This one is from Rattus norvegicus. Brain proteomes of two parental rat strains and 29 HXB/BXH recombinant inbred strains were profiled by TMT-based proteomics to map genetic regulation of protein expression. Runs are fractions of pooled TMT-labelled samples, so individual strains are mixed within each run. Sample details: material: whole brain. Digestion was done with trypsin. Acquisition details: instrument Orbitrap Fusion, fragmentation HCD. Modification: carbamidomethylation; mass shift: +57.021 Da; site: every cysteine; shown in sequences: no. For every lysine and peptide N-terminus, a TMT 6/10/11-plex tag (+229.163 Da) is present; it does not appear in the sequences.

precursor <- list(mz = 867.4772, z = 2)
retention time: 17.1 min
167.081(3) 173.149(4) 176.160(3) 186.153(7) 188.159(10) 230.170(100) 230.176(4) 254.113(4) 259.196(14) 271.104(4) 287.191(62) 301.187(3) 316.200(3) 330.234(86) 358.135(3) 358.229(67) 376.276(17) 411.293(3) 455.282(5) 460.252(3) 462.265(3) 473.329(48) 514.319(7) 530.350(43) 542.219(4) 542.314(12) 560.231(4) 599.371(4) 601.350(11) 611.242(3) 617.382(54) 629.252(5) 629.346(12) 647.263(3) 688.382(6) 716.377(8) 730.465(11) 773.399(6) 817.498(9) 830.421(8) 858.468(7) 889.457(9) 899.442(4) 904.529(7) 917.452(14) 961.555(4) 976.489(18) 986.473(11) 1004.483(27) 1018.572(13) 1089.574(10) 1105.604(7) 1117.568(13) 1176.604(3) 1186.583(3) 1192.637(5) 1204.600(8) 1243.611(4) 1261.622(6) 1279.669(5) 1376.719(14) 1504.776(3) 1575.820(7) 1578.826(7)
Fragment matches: y1 376.276 | y2 473.329 | y3 530.350 | y4 617.382 | y5 730.465 | y6 817.498 | y7 904.529 | y8 961.555 | y9 1018.572 | y10 1105.604 | y11 1192.637 | y12 1279.669 | y13 1376.719 | b1 287.191 | b2 358.229 | b3 455.282 | b4 542.314 | b5 629.346 | b6 716.377 | b7 773.399 | b8 830.421 | b9 917.452 | b10 1004.483 | b11 1117.568 | b12 1204.600 | b13 1261.622 | y4-H2O 599.371 | b9-H2O 899.442 | b10-H2O 986.473 | b12-H2O 1186.583 | b13-H2O 1243.611 | a1 259.196 | a2 330.234 | a4 514.319 | a5 601.350 | a6 688.382 | a9 889.457 | a10 976.489 | a11 1089.574 | a12 1176.604 | parent-H2O++ 858.468 | whole tag 230.170
Top candidate: GAPSSSGGSSISGPK, near certain, 99%
Molecular formula: C67[13C]8H126N18[15N]2O26 | Theoretical neutral mass: 1732.9361 Da | Matched intensity: 89% | Cleavages seen: 14 of 14 | Protein: Serine/threonine-protein kinase DCLK2 (Dclk2, Q5MPA9) | Taxon: Rattus norvegicus | Neutral mass: 1732.940 Da | Residues the ladder does not order: none